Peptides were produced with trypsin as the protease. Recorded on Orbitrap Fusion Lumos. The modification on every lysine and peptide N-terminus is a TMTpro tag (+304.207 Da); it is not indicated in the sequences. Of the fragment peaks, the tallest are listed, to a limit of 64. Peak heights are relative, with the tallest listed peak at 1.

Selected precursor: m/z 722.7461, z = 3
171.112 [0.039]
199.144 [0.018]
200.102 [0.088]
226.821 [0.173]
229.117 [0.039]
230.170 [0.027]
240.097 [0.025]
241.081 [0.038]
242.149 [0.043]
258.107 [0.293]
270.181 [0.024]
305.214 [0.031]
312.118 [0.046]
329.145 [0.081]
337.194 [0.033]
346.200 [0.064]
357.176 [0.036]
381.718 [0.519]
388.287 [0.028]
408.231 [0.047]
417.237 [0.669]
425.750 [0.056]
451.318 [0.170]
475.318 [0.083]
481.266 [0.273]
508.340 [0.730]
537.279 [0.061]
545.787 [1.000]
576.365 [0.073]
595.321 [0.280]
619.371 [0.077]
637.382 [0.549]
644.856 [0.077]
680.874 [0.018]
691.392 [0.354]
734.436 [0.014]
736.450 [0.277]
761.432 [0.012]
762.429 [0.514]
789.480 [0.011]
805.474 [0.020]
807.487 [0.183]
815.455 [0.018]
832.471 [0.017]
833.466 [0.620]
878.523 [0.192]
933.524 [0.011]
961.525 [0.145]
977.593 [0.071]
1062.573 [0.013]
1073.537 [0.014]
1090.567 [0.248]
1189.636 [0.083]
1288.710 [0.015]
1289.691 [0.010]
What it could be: {"GLTDAAQQ[Deamidated]VVAAVEGK": "99%"}
Modifications: deamidation on Q8 | Chemical formula: C82[13C]14H162N20[15N]4O31 | Calculated mass: 2165.2189 Da | Intensity explained: 60% | Bonds covered: 14 of 15 | Stretches of unproven order: G1-L2
Peaks accounted for: int. VA = 171.112, int. VV = 199.144, int. AQ = 200.102, int. Q[Deamidated]V = 229.117, int. VAA = 242.149, int. QQ[Deamidated] = 258.107, int. VVA = 270.181, cleaved tag = 305.214, int. AQQ[Deamidated] = 329.145, int. QQ[Deamidated]V = 357.176, y(1) = 451.318, b(2) = 475.318, y(2) = 508.340, b(3) = 576.365, y(3)-H2O = 619.371, y(3) = 637.382, b(4) = 691.392, a(5) = 734.436, y(4) = 736.450, b(5) = 762.429, y(5)-H2O = 789.480, a(6) = 805.474, y(5) = 807.487, b(6)-H2O = 815.455, b(6) = 833.466, y(6) = 878.523, a(7) = 933.524, b(7) = 961.525, y(7) = 977.593, a(8) = 1062.573, b(8)-NH3 = 1073.537, b(8) = 1090.567, b(9) = 1189.636, b(10) = 1288.710